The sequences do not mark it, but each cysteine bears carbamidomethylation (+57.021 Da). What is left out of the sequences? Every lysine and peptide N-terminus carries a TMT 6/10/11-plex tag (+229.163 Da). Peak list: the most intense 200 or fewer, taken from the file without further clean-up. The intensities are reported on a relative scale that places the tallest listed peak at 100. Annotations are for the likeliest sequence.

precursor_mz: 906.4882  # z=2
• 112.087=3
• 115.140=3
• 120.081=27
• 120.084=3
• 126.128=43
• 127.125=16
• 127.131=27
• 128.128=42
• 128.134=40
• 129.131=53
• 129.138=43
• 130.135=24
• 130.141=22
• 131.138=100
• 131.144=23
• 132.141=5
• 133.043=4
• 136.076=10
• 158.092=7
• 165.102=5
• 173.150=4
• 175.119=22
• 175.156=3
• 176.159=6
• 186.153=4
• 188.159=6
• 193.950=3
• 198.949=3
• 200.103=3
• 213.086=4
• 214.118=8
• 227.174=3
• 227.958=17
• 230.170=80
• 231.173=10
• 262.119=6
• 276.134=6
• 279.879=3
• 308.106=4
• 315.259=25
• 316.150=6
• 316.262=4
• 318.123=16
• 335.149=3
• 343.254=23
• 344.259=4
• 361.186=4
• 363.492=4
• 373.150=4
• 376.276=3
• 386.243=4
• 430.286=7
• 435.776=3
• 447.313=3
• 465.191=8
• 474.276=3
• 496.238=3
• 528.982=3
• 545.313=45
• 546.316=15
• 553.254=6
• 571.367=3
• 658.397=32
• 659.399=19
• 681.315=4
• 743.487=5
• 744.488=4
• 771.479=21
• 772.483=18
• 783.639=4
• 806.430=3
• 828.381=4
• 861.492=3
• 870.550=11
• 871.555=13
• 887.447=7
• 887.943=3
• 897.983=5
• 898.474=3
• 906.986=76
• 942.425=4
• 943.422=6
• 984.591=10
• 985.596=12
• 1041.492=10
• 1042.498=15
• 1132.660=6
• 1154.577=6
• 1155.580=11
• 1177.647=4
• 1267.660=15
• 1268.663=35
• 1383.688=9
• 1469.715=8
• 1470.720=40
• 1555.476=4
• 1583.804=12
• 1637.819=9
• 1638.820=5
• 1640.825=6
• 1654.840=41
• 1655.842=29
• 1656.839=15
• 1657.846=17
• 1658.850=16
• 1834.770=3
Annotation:
* 175.119 = y1 +R
* 335.149 = y2 +C
* 553.254 = y4 +AF
* 681.315 = y5 +Q
* 828.381 = y6 +F
* 942.425 = y7 +N
* 1041.492 = y8 +V
* 1154.577 = y9 +I
* 1267.660 = y10 +L
* 1469.715 = y12 +SD
* 343.254 = b1 +I
* 430.286 = b2 +S
* 545.313 = b3 +D
* 658.397 = b4 +L
* 771.479 = b5 +I
* 870.550 = b6 +V
* 984.591 = b7 +N
* 158.092 = y1-NH3
* 318.123 = y2-NH3
* 465.191 = y3-NH3
* 315.259 = a1
* 743.487 = a5
* 316.150 = SDL internal
* 361.186 = VNF internal
* 112.087 = immonium R-NH3
* 120.081 = immonium F
* 133.043 = immonium C(cam)
* 230.170 = cleaved tag
* 126.128 = tag reporter
* 127.125 = tag reporter
* 127.131 = tag reporter
* 128.128 = tag reporter
* 128.134 = tag reporter
* 129.131 = tag reporter
* 129.138 = tag reporter
* 130.135 = tag reporter
* 130.141 = tag reporter
* 131.138 = tag reporter
* 131.144 = tag reporter
* 132.141 = tag reporter M+1
* 231.173 = cleaved tag M+1
* 316.262 = a1 M+1
* 344.259 = b1 M+1
* 546.316 = b3 M+1
* 659.399 = b4 M+1
* 744.488 = a5 M+1
* 772.483 = b5 M+1
* 985.596 = b7 M+1
Leading candidate: ISDLIVNFQAFCR
P(correct): 0.99
Modified residues: only the fixed ones; Calculated monoisotopic mass: 1810.9603 Da; Precursor error: +0.9 ppm; Explained intensity: 64%; Bond coverage: 11 of 12; Order not fixed by the main ion series: A10-F11

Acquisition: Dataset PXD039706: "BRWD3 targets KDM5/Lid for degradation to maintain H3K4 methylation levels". The material is from Drosophila melanogaster. Recorded for this sample: material: embryos; time: 18-24 h after egg laying; extract: anti-HA immunoprecipitation; mixed conditions: BRWD3-HA IP and Oregon-R control IP, 3 replicates each. Proteins were subjected to digestion with trypsin. Acquisition: HCD on Orbitrap Fusion.